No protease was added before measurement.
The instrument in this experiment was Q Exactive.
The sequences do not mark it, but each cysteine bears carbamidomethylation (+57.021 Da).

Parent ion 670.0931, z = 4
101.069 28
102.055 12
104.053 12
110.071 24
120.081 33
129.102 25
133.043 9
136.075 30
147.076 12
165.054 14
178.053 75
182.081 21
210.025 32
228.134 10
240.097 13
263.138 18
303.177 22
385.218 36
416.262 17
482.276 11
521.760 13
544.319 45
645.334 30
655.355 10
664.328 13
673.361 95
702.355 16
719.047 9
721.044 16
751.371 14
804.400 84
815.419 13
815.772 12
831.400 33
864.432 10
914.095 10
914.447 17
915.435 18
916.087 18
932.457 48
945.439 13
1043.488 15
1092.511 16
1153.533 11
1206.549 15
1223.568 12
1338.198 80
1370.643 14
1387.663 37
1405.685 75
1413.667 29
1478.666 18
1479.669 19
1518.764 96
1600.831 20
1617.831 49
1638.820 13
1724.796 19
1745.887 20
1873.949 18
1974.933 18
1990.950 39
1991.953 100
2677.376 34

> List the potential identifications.
1. RVEPYGENFNKALVQQMEQLRQ 99%

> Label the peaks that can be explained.
- imm. E, 102.055
- imm. M, 104.053
- b(2)-NH3++, 120.081
- imm. Y, 136.075
- y(1), 147.076
- internal-VQ, 228.134
- y(2), 303.177
- b(3), 385.218
- y(3), 416.262
- b(4), 482.276
- y(8)-H2O++, 521.760
- y(4), 544.319
- b(5), 645.334
- y(5)-H2O, 655.355
- y(5), 673.361
- b(6), 702.355
- b(13)-NH3++, 751.371
- y(6), 804.400
- b(7), 831.400
- y(7)-H2O, 914.447
- y(7)-NH3, 915.435
- y(7), 932.457
- b(8), 945.439
- y(8)-NH3, 1043.488
- b(9), 1092.511
- b(10), 1206.549
- b(12)-H2O, 1387.663
- b(12), 1405.685
- b(13), 1518.764
- b(14), 1617.831
- b(15), 1745.887
- b(16), 1873.949

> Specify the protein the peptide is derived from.
Apolipoprotein A-IV (APOA4, P06727), residues 306 to 327.

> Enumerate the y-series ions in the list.
y1, y2, y3, y4, y5, y6 and y7.